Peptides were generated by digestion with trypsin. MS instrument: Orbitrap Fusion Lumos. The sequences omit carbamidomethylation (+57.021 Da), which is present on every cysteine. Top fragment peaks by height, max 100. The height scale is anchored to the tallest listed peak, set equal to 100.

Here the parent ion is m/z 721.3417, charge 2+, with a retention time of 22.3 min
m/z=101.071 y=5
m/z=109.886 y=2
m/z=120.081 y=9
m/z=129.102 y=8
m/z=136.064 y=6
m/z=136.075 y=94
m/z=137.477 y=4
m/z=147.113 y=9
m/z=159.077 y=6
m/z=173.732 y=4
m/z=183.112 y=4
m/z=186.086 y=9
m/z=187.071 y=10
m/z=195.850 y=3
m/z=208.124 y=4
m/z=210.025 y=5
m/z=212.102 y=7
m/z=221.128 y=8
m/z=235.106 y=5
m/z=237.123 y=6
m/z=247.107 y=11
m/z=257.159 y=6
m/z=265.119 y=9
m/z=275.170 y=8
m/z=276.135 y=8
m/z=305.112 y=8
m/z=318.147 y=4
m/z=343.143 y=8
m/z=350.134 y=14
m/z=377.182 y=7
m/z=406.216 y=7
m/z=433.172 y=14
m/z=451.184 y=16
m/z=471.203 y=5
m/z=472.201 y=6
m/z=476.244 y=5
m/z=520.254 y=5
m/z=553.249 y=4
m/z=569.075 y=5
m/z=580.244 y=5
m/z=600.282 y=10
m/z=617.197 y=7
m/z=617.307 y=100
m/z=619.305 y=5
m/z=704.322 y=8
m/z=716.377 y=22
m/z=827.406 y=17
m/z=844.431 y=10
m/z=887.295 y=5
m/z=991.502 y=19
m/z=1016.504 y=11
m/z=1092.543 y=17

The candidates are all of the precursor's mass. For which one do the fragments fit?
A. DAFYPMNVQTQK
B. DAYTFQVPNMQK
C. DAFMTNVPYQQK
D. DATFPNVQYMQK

DAYTFQVPNMQK (B). The number of matched b and y ions is 3 for A, 12 for B, 3 for C and 4 for D.

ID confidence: 0.99
Interpreted peaks:
- 101.071: imm(Q)
- 120.081: imm(F)
- 129.102: y1-H2O
- 136.075: imm(Y)
- 147.113: y1
- 159.077: a2
- 187.071: b2
- 212.102: internal PN
- 235.106: internal AY
- 237.123: internal YT-CO
- 247.107: internal YT-H2O
- 257.159: y2-H2O
- 265.119: internal YT
- 275.170: y2
- 276.135: internal FQ
- 343.143: internal PNM
- 350.134: b3
- 377.182: internal TFQ
- 406.216: y3
- 433.172: b4-H2O
- 451.184: b4
- 471.203: internal PNMQ
- 520.254: y4
- 580.244: b5-H2O
- 600.282: y5-NH3
- 617.307: y5
- 619.305: y10-H2O 2+
- 716.377: y6
- 827.406: y7-NH3
- 844.431: y7
- 991.502: y8
- 1092.543: y9